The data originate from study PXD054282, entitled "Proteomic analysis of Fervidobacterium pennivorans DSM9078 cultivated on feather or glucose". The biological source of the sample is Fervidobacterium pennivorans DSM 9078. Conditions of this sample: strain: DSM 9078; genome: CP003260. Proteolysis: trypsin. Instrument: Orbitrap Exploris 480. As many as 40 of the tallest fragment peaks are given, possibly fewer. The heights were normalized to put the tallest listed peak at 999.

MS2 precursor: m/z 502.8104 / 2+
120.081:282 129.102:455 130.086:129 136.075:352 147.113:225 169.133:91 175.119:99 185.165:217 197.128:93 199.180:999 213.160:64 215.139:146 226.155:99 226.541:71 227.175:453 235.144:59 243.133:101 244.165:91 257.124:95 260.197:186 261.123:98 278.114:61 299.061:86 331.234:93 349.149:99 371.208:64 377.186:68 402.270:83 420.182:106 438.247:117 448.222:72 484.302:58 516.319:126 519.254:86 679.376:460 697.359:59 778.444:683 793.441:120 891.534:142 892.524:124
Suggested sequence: LLVYNAALK
Reliability: low
Alternatives: LLVYNAAIK (low)
Observed mass: 1003.606 Da
Ion assignments (best match): y1 = 147.113 | y2 = 260.197 | y3 = 331.234 | y4 = 402.270 | y5 = 516.319 | y6 = 679.376 | y7 = 778.444 | y8 = 891.534 | b2 = 227.175 | y1-H2O = 129.102 | y1-NH3 = 130.086 | a2 = 199.180 | int. LV-CO = 185.165 | int. LV = 213.160 | int. NAA = 257.124 | int. YN = 278.114 | int. YNA = 349.149 | int. VYNA = 448.222 | immonium Y = 136.075